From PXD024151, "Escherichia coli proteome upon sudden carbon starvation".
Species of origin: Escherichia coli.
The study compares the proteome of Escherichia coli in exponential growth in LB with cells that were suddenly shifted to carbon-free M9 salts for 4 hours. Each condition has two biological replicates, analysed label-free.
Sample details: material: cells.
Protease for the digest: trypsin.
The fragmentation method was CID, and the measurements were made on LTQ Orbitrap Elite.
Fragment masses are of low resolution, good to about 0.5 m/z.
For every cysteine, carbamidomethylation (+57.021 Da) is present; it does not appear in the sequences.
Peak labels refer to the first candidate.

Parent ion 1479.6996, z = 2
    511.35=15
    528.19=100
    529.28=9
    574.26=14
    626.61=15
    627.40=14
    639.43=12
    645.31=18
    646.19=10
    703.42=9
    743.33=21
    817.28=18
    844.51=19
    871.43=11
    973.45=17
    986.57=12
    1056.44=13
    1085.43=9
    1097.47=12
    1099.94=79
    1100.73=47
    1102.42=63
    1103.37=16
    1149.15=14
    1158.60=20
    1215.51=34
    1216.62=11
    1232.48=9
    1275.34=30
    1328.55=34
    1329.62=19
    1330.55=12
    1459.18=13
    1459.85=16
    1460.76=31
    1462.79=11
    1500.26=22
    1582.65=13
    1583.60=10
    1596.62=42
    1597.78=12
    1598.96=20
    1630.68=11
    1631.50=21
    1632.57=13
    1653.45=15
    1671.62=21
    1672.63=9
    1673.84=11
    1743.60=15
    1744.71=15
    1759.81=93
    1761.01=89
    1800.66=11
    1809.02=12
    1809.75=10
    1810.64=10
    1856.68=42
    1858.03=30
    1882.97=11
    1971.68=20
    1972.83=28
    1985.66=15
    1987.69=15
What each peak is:
528.19 y5+
1759.81 y15+
1761.01 y15+ 13C
1099.94 y20++
1102.42 y10+
1596.62 y14+
1856.68 b17+
1215.51 y11+
1328.55 y12+
1972.83 y17+ 13C
743.33 y7+
1971.68 y17+
1329.62 y12+ 13C
844.51 y8+
817.28 b8+
645.31 b6+
973.45 y9+
1103.37 y10+ 13C
1459.85 y13+
1743.60 b16+
1985.66 b18+
1744.71 b16+ 13C
574.26 b5+
1056.44 a11+
986.57 y17++
1597.78 y14+ 13C
1216.62 y11+ 13C
1630.68 b15+
646.19 b6+ 13C
1085.43 y10-NH3+
529.28 y5+ 13C
Sequence: [Gln->pyro-Glu]-QVAEYADGIGPDYHMLIEETSQPGNIK
Est. probability: 99%
Mods: cyclisation to pyroglutamate on the N-terminus; Theoretical neutral mass: 2957.3753 Da; Bonds covered: 15 of 26; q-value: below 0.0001; Protein: Glycerophosphodiester phosphodiesterase, periplasmic (glpQ, P09394); Order not shown by the fragments: Q1-Y5, I9-G10, P11-D12, S21-Q22, P23-K27